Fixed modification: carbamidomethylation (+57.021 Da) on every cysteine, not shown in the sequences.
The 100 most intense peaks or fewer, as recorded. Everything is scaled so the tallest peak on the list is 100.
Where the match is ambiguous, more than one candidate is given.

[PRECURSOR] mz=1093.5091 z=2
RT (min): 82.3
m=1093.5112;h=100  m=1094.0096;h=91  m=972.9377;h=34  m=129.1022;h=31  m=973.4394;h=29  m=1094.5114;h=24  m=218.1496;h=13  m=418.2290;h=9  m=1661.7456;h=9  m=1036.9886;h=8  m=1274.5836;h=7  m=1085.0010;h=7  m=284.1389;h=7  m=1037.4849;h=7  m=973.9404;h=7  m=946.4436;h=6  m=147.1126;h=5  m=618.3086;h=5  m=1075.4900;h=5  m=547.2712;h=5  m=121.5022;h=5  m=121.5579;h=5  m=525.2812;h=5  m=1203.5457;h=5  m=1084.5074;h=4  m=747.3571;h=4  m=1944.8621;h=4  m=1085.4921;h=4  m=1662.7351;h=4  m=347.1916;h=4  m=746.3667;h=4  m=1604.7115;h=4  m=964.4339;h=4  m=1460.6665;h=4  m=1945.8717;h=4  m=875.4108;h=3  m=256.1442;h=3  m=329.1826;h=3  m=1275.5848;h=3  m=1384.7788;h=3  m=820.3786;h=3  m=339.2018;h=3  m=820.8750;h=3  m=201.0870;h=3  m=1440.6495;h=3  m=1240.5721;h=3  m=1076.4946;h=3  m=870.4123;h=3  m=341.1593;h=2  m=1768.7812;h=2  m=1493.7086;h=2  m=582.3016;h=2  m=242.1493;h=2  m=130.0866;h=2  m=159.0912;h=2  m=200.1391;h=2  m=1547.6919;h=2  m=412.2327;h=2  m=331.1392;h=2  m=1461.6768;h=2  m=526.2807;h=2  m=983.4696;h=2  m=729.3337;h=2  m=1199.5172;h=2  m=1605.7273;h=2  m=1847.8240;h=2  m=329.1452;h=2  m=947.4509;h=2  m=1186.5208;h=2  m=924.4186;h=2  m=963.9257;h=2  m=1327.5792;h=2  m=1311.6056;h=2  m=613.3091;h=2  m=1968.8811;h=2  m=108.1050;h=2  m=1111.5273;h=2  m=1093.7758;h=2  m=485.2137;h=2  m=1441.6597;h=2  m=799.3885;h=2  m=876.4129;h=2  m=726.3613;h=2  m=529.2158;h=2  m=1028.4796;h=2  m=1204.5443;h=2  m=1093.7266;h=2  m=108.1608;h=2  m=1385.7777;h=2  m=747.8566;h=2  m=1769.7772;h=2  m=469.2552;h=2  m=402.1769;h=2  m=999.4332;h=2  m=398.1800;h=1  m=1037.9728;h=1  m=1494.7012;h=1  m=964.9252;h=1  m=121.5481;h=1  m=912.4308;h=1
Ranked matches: {"[Acetyl]-AKPWGGSWAQEAEQAEAEAK": "very strong"}
Mods: acetylation on the N-terminus | Molecular formula: C96H140N26O33 | Theoretical neutral mass: 2185.0076 Da | Mass error: -1.8 ppm | Cleavages seen: 19 of 19 | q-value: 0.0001 | Protein: Uncharacterized protein (AXG93_517s1380, A0A176VJN6) | Position in protein: 2-21 | Measured neutral mass: 2185.004 Da | Stretches of unproven order: none
What each peak is:
ion	m/z
y1-H2O	129.1022
y1-NH3	130.0866
y1	147.1126
imm. W	159.0912
y2-H2O	200.1391
int(EA)	201.0870
y2	218.1496
b2	242.1493
int(PW-CO)	256.1442
int(PW)	284.1389
int(AQE)	329.1452
y3-H2O	329.1826
int(GSW)	331.1392
b3	339.2018
int(PWG)	341.1593
y3	347.1916
int(PWGG)	398.1800
int(GSWA)	402.1769
int(KPW)	412.2327
y4	418.2290
int(KPWG)	469.2552
int(PWGGS)	485.2137
b4	525.2812
b4 iso1	526.2807
y5	547.2712
b5	582.3016
y6	618.3086
b7	726.3613
y7-NH3	729.3337
y7	746.3667
b15^2	820.3786
b15^2 iso1	820.8750
y8	875.4108
y8 iso1	876.4129
b8	912.4308
y17^2	924.4186
y9	946.4436
y9 iso1	947.4509
y18-H2O^2	963.9257
y18-NH3^2	964.4339
y18^2	972.9377
y18^2 iso1	973.4394
y18^2 iso2	973.9404
b9	983.4696
y19-NH3^2	1028.4796
y19^2	1036.9886
y19^2 iso1	1037.4849
y10	1075.4900
y10 iso1	1076.4946
precursor-H2O^2	1084.5074
precursor-NH3^2	1085.0010
precursor^2	1093.5112
precursor^2 iso1	1094.0096
precursor^2 iso2	1094.5114
b10	1111.5273
y11-NH3	1186.5208
y11	1203.5457
y11 iso1	1204.5443
b11	1240.5721
y12	1274.5836
y12 iso1	1275.5848
b12	1311.6056
b13	1440.6495
b13 iso1	1441.6597
y13	1460.6665
y13 iso1	1461.6768
y14	1547.6919
y15	1604.7115
y15 iso1	1605.7273
y16	1661.7456
y16 iso1	1662.7351
b16	1768.7812
b16 iso1	1769.7772
y17	1847.8240
y18	1944.8621
y18 iso1	1945.8717
b18	1968.8811

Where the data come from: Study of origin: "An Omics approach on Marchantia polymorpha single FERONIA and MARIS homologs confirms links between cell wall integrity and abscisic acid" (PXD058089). The origin of the sample is Marchantia polymorpha. Recorded for this sample: run type: fraction series; material: thallus with rhizoids; pooled conditions: Tak-1, Tak-2, Mpfer-1, Mpmri-1; extract: strong cation exchange fractionation; fraction: SCX fraction 7. Protease: trypsin. Instrument: Q Exactive Plus (fragmentation by HCD).